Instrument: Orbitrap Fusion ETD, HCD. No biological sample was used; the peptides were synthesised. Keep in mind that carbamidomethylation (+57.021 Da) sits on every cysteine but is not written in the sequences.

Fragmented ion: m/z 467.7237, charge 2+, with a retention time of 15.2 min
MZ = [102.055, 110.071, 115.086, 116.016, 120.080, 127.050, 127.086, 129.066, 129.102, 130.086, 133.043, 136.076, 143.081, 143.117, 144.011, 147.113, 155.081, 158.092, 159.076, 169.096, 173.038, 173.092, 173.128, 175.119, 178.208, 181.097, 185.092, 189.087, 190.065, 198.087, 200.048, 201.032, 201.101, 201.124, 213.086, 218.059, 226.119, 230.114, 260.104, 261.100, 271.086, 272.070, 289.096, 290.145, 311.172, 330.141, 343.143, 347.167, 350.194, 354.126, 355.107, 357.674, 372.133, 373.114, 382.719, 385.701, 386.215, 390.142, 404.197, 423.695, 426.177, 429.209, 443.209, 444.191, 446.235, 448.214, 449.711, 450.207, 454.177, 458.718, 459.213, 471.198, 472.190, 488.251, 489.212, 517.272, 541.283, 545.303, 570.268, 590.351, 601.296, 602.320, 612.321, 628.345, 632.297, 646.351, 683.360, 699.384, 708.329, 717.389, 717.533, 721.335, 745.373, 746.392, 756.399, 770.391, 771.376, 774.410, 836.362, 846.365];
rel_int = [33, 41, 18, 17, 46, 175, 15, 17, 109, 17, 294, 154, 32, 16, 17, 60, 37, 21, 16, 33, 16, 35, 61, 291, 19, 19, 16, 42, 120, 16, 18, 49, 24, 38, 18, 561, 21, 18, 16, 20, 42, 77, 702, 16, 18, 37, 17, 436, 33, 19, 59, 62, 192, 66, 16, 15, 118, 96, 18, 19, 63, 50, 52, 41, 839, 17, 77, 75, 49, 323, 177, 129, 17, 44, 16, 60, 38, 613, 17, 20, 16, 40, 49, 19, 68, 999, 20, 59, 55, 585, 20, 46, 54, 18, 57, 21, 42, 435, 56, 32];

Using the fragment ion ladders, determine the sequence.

The neutral mass is 933.433 Da for the 2+ precursor at m/z 467.7237.

Reading from the C-terminal end, the y series starts at water plus a proton (19.018):
y1 175.119: +156.101 = R
y2 290.145: +115.026 = D
y3 347.167: +57.022 = G
y4 446.235: +99.068 = V
y5 545.303: +99.068 = V
y6 646.351: +101.048 = T
y7 717.389: +71.038 = A
y8 774.410: +57.021 = G
Remainder from the last y ion to MH+: 160.03 = C(+57.02)

b-ion ladder, read starting at the N-terminus, from a single proton (1.007):
b2 218.059: +217.052 = possibly C(+57.02) + G (order not shown)
b3 289.096: +71.037 = A
b4 390.142: +101.046 = T
b5 489.212: +99.070 = V

The peptide assignment is CGATVVGDR, for which the calculated mass is 933.434 Da.

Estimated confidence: very high
Marked peaks: 175.119 y1; 290.145 y2; 347.167 y3; 446.235 y4; 545.303 y5; 646.351 y6; 717.389 y7; 774.410 y8; 218.059 b2; 289.096 b3; 390.142 b4; 489.212 b5; 158.092 y1-NH3; 330.141 y3-NH3; 429.209 y4-NH3; 628.345 y6-H2O; 699.384 y7-H2O; 350.194 y7-H2O²⁺; 756.399 y8-H2O; 200.048 b2-H2O; 271.086 b3-H2O; 372.133 b4-H2O; 471.198 b5-H2O; 570.268 b6-H2O; 133.043 a1; 190.065 a2; 261.100 a3; 458.718 p-H2O²⁺; 459.213 p-NH3²⁺; 129.066 int. GA; 155.081 int. AT-H2O; 173.092 int. AT; 173.128 int. TV-CO; 201.124 int. TV; 230.114 int. GAT